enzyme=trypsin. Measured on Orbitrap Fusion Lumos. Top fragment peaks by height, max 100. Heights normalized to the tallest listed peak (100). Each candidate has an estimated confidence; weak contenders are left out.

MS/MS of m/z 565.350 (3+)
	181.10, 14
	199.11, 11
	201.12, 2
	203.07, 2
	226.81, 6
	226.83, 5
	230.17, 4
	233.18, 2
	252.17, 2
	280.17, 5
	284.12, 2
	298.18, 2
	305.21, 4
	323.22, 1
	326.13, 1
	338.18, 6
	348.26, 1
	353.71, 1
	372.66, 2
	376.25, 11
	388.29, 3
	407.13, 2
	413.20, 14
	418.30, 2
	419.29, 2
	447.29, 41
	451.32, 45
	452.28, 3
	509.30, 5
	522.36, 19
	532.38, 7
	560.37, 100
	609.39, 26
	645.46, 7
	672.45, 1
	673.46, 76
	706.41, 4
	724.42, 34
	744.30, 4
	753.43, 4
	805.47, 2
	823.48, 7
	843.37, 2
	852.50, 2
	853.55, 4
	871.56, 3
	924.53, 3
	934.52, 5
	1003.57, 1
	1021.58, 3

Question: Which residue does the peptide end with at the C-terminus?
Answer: That is lysine (K).

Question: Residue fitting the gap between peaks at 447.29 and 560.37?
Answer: Observed 113.08, residue mass 113.08, matched to leucine or isoleucine (L/I).

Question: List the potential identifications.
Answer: (tmtpro)-AALIPTVDSAK(tmtpro)
Assignment confidence: near certain

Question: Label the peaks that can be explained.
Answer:
181.10,PT-H2O internal
199.11,PT internal
201.12,TV internal
203.07,DS internal
280.17,PTV-H2O internal
298.18,PTV internal
305.21,tag ion
348.26,a1
353.71,y4-H2O++
376.25,b1
413.20,PTVD internal
419.29,a2
447.29,b2
451.32,y1
522.36,y2
532.38,a3
560.37,b3
609.39,y3
645.46,a4
673.46,b4
706.41,y4-H2O
724.42,y4
805.47,y5-H2O
823.48,y5
853.55,b6-H2O
871.56,b6
924.53,y6
1003.57,y7-H2O
1021.58,y7

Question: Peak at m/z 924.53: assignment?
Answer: m/z 924.53 is identified as y6, representing the last 6 residues (TVDSAK), charge 1+.

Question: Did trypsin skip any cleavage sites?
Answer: Missed cleavages: none.

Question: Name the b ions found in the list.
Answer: b1, b2, b3, b4 and b6.

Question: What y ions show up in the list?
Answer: y1, y2, y3, y4, y5, y6 and y7.